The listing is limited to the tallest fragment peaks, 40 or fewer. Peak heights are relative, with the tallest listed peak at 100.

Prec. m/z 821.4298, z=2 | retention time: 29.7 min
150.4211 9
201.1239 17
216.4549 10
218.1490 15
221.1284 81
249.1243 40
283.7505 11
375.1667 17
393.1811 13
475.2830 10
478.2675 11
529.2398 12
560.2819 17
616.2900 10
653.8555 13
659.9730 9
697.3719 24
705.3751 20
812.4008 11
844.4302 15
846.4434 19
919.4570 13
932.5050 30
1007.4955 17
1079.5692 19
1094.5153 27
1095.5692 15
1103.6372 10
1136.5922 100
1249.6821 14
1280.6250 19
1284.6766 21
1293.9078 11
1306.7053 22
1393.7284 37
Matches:
1. TFSGIGFNLTEKEAK: very high
Mods: none
Formula: C74H116N18O24
Calculated mass: 1640.8410 Da
Bond coverage: 9 of 14
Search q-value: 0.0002
Order not fixed by the main ion series: T1-F2, N8-L9, T10-E11, K12-E13, A14-K15
Peak labels: y2-NH3 = 201.12, y2 = 218.15, a2 = 221.13, b2 = 249.12, b4-H2O = 375.17, b4 = 393.18, y4 = 475.28, y10-NH3^2 = 560.28, y12^2 = 653.86, y13^2 = 697.37, y6 = 705.38, b9-H2O = 919.46, y8 = 932.51, y9 = 1079.57, y10 = 1136.59, y11 = 1249.68, y12 = 1306.71, y13 = 1393.73

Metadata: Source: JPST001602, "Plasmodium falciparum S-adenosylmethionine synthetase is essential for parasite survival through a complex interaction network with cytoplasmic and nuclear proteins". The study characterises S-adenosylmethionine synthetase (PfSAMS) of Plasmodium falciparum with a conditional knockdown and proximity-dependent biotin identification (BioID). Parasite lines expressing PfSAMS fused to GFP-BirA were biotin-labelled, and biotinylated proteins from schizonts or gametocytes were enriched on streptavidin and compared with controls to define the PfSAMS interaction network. Digested with trypsin. The fragments were produced by HCD.